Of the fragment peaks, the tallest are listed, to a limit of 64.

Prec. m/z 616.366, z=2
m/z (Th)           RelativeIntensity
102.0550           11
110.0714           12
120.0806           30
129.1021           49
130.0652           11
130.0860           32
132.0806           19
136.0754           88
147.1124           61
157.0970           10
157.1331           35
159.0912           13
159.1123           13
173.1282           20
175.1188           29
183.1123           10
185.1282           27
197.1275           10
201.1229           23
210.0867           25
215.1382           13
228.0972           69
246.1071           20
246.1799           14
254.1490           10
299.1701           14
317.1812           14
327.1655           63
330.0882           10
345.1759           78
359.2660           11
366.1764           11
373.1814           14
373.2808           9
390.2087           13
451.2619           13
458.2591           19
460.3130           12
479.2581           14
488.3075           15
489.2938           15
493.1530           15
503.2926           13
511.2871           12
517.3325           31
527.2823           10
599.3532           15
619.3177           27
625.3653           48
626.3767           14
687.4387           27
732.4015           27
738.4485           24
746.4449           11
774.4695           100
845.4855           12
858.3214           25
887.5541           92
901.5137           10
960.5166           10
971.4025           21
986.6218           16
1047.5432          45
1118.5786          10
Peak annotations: 147.1124 [y1 +K], 246.1799 [y2 +V], 359.2660 [y3 +I], 460.3130 [y4 +T], 517.3325 [y5 +G], 687.4387 [y7 +AV], 774.4695 [y8 +S], 887.5541 [y9 +I], 986.6218 [y10 +V], 246.1071 [b2 +[Carbamyl]-TT], 345.1759 [b3 +V], 458.2591 [b4 +I], 129.1021 [y1-18], 130.0860 [y1-17], 228.0972 [b2-18], 327.1655 [b3-18], 527.2823 [b5-18], 317.1812 [a3], 157.0970 [internal VG], 173.1282 [internal TV-28], 183.1123 [internal TV-18], 197.1275 [internal TI-18], 201.1229 [internal TV], 215.1382 [internal TI]
Likeliest peptide: [Carbamyl]-TTVISAVGTIVK [0.99]
Modifications: carbamylation on the N-terminus
Chemical formula: C54H98N14O18
Calculated mass: 1230.7184 Da
Intensity explained: 51%
Bonds covered: 9 of 11
Organism: Homo sapiens
Neutral mass: 1230.717 Da
Order taken from the database: T1-T2, A6-V7

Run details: In terms of species, the sample is from Homo sapiens. Sample details: material: cell line; strain: 59M. Digested with trypsin. The fragments were produced by HCD.